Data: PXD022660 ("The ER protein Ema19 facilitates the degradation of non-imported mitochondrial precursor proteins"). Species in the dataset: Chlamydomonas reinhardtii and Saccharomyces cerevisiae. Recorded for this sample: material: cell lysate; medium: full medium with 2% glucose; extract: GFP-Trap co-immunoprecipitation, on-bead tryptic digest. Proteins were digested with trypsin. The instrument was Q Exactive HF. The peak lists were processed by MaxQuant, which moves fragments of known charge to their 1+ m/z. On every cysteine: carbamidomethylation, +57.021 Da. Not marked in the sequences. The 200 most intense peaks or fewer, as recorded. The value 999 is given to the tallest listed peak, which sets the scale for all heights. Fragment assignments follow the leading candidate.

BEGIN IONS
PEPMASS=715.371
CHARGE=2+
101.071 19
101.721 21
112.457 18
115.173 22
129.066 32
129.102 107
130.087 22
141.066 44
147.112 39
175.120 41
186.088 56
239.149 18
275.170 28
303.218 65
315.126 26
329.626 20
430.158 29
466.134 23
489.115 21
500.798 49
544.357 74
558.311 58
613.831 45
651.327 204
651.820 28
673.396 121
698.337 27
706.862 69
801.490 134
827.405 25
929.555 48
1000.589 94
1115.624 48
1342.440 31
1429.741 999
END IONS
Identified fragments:
147.11: y1+
303.22: y2+
544.36: y4+
673.40: y5+
801.49: y6+
929.56: y7+
1000.59: y8+
500.80: y8++
1115.62: y9+
558.31: y9++
186.09: b3+
315.13: b4+
430.16: b5+
129.10: y1-H2O+
130.09: y1-NH3+
613.83: y10-H2O++
706.86: precursor-NH3++
1429.74: precursor+
101.07: Imm-Q
Hits:
#1 GGAEDAQKEQIRK [very high]
Modified residues: none
Theoretical neutral mass: 1428.7321 Da
Matched intensity: 78%
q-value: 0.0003
Protein match: FACT complex subunit SPT16 (SPT16, P32558)
Position in protein: 486-498
Species: Saccharomyces cerevisiae
Neutral mass: 1428.727 Da
Order not shown by the fragments: G1-A3, Q10-I11